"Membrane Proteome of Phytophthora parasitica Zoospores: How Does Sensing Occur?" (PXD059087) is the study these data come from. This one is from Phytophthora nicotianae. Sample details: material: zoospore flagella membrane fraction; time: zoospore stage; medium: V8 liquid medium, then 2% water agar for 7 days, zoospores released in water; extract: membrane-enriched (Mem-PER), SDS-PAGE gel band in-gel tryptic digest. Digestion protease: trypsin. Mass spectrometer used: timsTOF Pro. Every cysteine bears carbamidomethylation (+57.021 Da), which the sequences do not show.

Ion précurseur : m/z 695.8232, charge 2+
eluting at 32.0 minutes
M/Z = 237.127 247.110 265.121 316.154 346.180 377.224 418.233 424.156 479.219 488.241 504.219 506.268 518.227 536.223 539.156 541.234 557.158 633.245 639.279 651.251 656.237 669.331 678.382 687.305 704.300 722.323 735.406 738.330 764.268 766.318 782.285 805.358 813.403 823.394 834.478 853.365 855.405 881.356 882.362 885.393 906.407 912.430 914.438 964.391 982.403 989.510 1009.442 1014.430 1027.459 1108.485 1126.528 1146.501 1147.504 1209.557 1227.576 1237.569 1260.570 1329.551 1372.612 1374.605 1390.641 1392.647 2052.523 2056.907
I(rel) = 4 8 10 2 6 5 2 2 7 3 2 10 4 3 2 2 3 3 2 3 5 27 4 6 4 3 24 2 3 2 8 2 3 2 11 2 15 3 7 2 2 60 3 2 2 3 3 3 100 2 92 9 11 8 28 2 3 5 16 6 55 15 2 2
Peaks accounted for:
- 377.22: y3
- 506.27: y4
- 669.33: y5
- 855.41: y6
- 912.43: y7
- 1027.46: y8
- 1126.53: y9
- 1227.58: y10
- 265.12: b2
- 479.22: b4
- 722.32: b6
- 885.39: b7
- 1014.43: b8
- 1009.44: y8-H2O
- 1209.56: y10-H2O
- 247.11: b2-H2O
- 346.18: b3-H2O
- 518.23: b5-H2O
- 704.30: b6-H2O
- 237.13: a2
- 687.31: prec-NH3 2+
- 1390.64: prec
- 316.15: int. TVD
- 424.16: int. YEM
Call: YTVDGWYEMVK [confident]
PTMs: none
Formula: C65H91N13O19S
Error: +3.1 ppm
Explained intensity: 71%
Backbone bonds with an ion: 8 of 10
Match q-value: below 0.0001
Observed mass: 1389.632 Da